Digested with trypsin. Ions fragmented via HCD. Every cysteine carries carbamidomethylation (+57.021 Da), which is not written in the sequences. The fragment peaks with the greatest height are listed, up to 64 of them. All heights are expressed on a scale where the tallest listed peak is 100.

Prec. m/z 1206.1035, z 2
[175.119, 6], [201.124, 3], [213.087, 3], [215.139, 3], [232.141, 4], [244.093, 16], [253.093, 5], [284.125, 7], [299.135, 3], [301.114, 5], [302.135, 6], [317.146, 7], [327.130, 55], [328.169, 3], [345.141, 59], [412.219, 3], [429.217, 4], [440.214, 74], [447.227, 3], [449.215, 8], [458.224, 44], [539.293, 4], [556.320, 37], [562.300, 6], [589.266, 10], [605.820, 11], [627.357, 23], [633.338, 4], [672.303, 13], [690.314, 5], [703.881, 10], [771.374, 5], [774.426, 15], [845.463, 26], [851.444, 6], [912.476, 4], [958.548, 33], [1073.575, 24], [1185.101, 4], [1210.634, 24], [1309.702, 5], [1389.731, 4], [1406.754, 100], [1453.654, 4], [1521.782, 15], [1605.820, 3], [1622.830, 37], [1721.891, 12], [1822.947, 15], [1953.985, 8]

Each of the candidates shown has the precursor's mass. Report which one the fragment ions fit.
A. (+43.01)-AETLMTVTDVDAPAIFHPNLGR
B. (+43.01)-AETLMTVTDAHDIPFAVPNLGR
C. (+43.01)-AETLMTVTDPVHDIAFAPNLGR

C, sequence (+43.01)-AETLMTVTDPVHDIAFAPNLGR. Totals of matched b and y ions: 15 for A, 15 for B and 24 for C.

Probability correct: 99%
What each peak is: 175.119 is y1; 201.124 is internal TV; 213.087 is internal DP; 215.139 is internal TL; 232.141 is y2; 244.093 is b2; 253.093 is internal HD; 317.146 is a3; 327.130 is b3-H2O; 345.141 is b3; 440.214 is b4-H2O; 447.227 is internal TLMT; 449.215 is internal DPVH; 458.224 is b4; 539.293 is y5-NH3; 556.320 is y5; 562.300 is internal PVHDI; 589.266 is b5; 605.820 is y11++; 627.357 is y6; 633.338 is internal PVHDIA; 672.303 is b6-H2O; 690.314 is b6; 703.881 is y13++; 771.374 is b7-H2O; 774.426 is y7; 845.463 is y8; 958.548 is y9; 1073.575 is y10; 1210.634 is y11; 1309.702 is y12; 1389.731 is y13-NH3; 1406.754 is y13; 1453.654 is b13; 1521.782 is y14; 1622.830 is y15; 1721.891 is y16; 1822.947 is y17; 1953.985 is y18